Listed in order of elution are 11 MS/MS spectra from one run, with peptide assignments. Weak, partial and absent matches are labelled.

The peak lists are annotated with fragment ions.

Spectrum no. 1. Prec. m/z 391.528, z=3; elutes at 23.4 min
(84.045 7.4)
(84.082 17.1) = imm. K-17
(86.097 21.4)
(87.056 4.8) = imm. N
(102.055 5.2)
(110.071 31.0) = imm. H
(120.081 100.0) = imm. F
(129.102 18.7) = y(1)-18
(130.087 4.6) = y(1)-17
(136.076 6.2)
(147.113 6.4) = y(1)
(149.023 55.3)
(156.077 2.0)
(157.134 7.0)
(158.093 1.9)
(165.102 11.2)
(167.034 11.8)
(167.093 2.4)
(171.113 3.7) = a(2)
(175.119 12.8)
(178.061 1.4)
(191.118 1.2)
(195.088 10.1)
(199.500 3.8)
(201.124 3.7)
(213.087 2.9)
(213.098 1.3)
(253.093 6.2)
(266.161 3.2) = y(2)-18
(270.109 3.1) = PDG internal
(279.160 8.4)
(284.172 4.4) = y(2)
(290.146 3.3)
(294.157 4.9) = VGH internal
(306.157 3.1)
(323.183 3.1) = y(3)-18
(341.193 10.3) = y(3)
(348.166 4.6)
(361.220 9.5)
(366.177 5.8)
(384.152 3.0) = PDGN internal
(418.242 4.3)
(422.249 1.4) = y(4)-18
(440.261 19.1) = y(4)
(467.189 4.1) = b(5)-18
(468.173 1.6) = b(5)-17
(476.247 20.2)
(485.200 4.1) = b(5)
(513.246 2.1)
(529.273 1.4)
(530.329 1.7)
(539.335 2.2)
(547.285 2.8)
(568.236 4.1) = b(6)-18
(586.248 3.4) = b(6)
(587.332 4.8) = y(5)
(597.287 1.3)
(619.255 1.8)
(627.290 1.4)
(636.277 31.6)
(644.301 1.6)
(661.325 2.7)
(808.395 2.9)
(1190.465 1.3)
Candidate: TPDGNTFVGHK
Posterior probability: 0.99
PTMs: none
Formula: C51H77N15O17
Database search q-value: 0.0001

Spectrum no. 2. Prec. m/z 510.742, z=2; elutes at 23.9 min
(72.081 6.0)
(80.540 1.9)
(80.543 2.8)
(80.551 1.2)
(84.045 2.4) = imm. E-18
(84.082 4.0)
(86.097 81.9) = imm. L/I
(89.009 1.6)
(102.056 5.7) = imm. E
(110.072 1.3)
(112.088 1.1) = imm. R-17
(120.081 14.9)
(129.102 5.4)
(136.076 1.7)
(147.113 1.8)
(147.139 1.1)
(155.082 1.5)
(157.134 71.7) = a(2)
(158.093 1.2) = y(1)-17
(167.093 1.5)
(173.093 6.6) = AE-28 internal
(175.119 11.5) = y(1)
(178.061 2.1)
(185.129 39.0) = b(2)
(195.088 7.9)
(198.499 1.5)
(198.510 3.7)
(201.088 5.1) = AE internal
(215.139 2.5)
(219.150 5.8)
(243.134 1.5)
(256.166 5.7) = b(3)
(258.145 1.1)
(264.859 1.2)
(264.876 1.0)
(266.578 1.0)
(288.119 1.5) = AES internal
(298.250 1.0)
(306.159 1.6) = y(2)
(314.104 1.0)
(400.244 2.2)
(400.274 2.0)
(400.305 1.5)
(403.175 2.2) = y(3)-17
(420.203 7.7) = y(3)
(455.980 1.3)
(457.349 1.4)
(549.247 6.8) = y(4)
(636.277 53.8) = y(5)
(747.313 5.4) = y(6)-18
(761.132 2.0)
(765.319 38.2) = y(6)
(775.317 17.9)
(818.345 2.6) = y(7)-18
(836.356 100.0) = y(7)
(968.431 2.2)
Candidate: ALAESENMR
Posterior probability: 0.99
PTMs: none
Formula: C40H69N13O16S
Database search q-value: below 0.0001

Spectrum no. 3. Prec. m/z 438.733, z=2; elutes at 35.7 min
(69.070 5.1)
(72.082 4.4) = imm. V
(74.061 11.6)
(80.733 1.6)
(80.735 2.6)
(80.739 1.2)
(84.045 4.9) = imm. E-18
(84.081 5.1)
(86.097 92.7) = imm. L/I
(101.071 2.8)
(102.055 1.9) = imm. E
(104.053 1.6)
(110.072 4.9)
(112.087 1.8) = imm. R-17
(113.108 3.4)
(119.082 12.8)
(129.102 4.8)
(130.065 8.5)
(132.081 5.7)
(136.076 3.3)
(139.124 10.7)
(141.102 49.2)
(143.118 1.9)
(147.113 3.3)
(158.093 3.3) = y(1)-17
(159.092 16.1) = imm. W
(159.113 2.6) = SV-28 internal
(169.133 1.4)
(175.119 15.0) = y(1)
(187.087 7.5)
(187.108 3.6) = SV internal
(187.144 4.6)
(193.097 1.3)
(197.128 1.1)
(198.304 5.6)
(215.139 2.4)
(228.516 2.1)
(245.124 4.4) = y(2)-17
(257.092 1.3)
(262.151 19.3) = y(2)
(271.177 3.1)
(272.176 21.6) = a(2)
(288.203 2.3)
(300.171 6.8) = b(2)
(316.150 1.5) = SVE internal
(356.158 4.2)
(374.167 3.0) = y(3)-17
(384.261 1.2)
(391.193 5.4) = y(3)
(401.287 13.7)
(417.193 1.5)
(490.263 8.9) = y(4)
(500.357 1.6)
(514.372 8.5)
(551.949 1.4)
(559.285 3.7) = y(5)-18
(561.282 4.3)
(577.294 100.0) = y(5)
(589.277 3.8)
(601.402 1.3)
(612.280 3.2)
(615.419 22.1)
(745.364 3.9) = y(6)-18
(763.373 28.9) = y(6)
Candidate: IWSVESR
Posterior probability: 0.99
PTMs: none
Formula: C39H61N11O12
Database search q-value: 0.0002

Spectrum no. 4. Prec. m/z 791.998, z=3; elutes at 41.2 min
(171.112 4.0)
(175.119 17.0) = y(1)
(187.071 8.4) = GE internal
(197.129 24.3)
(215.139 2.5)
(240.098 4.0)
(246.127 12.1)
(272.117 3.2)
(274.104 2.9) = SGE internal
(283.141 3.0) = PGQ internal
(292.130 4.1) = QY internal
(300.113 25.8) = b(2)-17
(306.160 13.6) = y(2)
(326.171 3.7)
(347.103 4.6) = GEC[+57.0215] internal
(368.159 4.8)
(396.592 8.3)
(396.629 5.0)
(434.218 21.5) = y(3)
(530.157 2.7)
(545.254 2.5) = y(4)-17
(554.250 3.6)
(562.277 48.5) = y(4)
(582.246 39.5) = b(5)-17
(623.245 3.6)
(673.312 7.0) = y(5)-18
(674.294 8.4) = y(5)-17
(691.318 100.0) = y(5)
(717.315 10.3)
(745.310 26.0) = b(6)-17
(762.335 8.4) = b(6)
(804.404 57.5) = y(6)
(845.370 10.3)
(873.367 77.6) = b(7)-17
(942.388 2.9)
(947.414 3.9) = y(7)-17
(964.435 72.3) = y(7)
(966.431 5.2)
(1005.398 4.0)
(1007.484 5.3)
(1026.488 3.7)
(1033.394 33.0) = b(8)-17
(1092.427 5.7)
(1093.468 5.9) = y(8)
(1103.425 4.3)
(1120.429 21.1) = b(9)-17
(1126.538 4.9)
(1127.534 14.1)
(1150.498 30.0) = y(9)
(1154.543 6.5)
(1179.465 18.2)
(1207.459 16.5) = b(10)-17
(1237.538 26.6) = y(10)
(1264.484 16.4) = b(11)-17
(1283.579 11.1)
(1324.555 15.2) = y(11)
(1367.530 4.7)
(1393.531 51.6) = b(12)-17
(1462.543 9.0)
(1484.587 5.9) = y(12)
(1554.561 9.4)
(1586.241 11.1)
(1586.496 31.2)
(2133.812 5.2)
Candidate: C[+57.0215]RPGQYQC[+57.0215]SSGEC[+57.0215]IEQQMR
Posterior probability: 0.99
PTMs: carbamidomethylation on C1, carbamidomethylation on C8 and carbamidomethylation on C13
Formula: C92H148N32O34S4
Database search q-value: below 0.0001

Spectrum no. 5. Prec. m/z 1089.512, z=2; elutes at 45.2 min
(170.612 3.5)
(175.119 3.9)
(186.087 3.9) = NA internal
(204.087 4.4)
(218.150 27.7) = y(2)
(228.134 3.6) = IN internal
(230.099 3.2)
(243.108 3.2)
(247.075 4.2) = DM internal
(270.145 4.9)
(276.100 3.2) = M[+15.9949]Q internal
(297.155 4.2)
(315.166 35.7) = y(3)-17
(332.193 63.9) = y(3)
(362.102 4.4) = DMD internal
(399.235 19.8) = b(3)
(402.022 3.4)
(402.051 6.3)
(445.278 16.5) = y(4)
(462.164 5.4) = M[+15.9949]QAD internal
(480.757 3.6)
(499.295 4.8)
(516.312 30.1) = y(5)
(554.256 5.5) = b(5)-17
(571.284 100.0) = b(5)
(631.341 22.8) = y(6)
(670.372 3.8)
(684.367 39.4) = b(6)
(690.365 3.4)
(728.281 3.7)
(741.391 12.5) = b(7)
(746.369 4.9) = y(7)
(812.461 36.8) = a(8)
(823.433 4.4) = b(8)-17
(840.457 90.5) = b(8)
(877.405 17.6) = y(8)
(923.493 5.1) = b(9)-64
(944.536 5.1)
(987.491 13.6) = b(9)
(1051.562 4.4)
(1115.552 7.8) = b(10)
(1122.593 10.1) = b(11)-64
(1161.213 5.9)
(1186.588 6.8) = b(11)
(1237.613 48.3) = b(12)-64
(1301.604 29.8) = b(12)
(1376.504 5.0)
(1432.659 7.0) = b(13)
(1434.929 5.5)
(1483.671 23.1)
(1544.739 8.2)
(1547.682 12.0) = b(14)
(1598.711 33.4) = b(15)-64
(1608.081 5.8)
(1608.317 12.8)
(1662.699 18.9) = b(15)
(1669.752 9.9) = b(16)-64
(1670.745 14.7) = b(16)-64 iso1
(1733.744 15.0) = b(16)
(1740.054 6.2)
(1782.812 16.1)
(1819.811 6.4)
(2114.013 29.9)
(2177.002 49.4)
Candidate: RLEGDIGVM[+15.9949]QADMDDAINAK
Posterior probability: 0.99
PTMs: oxidation on M9
Formula: C88H148N26O34S2
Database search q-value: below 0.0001

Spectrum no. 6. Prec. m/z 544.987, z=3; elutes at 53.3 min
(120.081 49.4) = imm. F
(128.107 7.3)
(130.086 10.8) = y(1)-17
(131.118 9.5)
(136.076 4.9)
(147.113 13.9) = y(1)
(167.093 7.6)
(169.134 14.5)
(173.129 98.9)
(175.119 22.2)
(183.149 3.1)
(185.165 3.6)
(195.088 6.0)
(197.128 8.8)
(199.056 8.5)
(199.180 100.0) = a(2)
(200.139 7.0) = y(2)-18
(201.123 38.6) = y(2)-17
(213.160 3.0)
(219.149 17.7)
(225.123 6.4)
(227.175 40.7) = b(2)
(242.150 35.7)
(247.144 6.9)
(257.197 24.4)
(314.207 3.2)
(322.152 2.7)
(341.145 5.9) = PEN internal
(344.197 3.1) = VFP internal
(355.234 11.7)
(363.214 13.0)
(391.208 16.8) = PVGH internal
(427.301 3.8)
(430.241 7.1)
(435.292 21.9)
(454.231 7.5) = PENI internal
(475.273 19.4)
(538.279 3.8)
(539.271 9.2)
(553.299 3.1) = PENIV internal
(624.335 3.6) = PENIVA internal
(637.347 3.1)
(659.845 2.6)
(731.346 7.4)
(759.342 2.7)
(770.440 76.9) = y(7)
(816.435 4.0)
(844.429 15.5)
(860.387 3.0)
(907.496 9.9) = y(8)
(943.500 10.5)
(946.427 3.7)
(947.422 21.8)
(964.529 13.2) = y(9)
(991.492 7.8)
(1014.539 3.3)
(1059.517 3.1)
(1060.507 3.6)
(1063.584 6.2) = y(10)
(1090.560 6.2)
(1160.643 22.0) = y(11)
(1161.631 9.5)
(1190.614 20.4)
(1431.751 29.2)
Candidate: LIVFPVGHPENIVAK
Posterior probability: 0.99
PTMs: none
Formula: C78H125N19O19
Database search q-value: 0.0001
Further peaks fit a co-eluting peptide: SILQLISTGEDGSRR, charge 3, m/z 544.63; its peaks: y(1) 175.119, b(3) 314.207, y(4) 475.273, y(11) 1190.614, y(13) 1431.751

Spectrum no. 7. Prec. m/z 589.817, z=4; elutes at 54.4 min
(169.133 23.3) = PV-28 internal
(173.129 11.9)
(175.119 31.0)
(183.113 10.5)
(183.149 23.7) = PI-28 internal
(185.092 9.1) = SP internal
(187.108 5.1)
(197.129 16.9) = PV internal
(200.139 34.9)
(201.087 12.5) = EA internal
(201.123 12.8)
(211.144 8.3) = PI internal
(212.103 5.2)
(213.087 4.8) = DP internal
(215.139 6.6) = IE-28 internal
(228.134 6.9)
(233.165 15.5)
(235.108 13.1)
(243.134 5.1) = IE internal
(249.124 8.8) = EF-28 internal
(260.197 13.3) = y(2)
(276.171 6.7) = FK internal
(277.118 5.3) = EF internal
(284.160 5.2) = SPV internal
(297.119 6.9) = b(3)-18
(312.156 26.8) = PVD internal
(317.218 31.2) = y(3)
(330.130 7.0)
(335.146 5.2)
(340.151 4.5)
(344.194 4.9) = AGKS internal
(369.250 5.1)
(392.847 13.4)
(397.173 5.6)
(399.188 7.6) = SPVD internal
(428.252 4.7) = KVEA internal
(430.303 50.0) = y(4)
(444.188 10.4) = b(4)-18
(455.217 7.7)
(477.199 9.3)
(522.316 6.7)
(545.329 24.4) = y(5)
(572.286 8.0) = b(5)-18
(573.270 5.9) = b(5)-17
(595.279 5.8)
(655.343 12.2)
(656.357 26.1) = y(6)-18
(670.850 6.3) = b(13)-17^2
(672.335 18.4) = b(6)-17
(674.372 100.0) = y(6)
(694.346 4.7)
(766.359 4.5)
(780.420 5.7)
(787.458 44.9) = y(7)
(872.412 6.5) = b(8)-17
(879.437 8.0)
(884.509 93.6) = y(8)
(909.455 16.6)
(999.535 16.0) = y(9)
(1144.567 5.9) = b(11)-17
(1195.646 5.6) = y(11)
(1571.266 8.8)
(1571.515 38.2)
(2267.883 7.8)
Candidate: QGEFKVEAGKSPVDPIEDLGLK
Posterior probability: 0.90
PTMs: none
Formula: C105H170N26O35
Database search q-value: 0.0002

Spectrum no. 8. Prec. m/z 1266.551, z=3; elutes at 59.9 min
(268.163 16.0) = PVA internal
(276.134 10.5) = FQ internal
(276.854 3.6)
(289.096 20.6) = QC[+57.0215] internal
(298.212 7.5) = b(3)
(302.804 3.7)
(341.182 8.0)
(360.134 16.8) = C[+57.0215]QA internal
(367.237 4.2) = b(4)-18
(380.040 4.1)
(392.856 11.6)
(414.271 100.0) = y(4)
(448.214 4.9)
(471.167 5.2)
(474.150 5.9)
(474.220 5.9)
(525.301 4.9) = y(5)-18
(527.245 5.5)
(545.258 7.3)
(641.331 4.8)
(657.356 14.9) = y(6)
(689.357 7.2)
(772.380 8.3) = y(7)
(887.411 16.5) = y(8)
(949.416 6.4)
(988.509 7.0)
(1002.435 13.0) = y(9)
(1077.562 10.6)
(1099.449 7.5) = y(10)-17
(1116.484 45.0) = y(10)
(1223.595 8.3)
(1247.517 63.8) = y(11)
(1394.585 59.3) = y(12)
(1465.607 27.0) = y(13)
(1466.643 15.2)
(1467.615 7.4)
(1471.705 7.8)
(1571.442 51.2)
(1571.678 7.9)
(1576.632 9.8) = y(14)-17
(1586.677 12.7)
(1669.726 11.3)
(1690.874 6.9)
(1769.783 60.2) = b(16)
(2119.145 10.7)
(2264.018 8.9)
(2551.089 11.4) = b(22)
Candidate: IAISSDAYTFRDDNAEFQC[+57.0215]QAFMNDDDNEPVAK
Posterior probability: 0.90
PTMs: carbamidomethylation on C19
Formula: C161H237N43O60S2
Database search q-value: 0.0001

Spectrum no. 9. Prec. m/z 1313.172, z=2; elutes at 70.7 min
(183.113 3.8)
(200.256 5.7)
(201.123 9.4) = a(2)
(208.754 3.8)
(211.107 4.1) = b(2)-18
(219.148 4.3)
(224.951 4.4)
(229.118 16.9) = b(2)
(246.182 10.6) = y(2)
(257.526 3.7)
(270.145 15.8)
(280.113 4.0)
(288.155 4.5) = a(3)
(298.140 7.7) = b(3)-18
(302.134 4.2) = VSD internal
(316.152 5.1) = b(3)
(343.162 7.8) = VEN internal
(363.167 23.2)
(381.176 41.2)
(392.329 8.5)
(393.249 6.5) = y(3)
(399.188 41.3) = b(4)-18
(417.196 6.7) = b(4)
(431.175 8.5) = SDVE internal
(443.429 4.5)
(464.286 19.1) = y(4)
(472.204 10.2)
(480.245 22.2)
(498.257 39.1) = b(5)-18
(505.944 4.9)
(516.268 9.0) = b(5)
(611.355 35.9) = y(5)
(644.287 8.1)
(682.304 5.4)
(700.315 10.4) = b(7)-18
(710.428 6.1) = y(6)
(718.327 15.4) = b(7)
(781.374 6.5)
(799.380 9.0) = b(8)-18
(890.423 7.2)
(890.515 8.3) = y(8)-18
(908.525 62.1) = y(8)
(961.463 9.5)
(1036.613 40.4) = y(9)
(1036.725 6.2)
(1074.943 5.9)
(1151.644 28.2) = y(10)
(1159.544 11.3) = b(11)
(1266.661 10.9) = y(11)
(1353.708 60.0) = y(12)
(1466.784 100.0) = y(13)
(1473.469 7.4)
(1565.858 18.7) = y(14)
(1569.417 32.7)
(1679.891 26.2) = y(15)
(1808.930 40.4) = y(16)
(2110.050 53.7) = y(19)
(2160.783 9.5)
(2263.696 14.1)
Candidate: EVSTVSDVENVLSDDKPTVFAFVK
Posterior probability: 0.99
PTMs: none
Formula: C117H185N27O41
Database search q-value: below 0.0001

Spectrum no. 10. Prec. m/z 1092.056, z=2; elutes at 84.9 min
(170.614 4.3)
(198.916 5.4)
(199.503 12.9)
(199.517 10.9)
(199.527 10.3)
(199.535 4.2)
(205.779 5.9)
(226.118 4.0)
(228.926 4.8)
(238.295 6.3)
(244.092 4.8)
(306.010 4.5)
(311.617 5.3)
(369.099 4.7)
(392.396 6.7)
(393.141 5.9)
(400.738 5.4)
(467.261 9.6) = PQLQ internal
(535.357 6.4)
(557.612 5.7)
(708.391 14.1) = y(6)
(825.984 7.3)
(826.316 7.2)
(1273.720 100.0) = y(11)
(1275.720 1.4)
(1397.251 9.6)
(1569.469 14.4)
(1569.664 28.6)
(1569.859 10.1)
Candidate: AGYNEFDLPQLQVVSDFLK
Posterior probability: 0.60
Runners-up: none of these (prob. 0.40)

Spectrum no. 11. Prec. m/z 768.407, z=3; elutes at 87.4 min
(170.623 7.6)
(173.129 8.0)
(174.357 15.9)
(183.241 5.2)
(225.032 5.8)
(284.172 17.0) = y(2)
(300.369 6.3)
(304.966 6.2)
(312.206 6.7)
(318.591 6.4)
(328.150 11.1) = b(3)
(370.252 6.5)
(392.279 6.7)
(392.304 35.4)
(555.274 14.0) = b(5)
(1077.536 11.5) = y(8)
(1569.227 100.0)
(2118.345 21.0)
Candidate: [+42.0106]-GDLNLLKPYAVFEQLFEHK
Posterior probability: 0.60
Runners-up: none of these (prob. 0.40)

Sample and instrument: The sample derives from Schistosoma mansoni. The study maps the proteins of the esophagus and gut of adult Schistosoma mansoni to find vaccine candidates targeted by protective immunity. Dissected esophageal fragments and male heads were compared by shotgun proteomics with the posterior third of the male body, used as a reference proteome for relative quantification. Protease used: trypsin.